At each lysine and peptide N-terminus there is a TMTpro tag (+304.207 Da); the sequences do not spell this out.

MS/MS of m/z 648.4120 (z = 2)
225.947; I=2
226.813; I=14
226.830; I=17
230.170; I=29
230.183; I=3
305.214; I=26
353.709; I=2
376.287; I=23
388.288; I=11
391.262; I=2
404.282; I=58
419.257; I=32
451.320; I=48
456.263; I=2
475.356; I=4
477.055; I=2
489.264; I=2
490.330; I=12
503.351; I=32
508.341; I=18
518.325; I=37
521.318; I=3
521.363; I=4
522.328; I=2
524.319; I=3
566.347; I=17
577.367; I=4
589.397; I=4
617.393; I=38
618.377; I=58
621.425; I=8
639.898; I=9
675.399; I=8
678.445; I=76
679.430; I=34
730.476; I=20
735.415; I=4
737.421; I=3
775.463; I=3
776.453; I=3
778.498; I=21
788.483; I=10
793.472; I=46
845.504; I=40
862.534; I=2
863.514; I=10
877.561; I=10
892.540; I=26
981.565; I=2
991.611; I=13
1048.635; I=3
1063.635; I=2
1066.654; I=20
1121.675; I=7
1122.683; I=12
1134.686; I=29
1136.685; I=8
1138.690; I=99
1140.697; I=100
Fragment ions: 305.214 is intact tag, 376.287 is a1, 404.282 is b1, 451.320 is y1, 475.356 is a2, 490.330 is y2-H2O, 503.351 is b2, 508.341 is y2, 618.377 is b3, 621.425 is y3, 639.898 is precursor-NH3^2, 675.399 is b4, 678.445 is y4, 776.453 is y5-NH3, 788.483 is b5, 793.472 is y5, 845.504 is b6, 892.540 is y6
Call: VVN[Deamidated]GLGK [98%]
Elemental formula: C46[13C]14H104N10[15N]4O16; Theoretical neutral mass: 1294.8106 Da; Explained intensity: 45%; Bonds covered: 6 of 6; Measured neutral mass: 1294.809 Da; Order not shown by the fragments: none

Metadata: The digest was prepared with trypsin. Spectra were acquired on Orbitrap Fusion Lumos.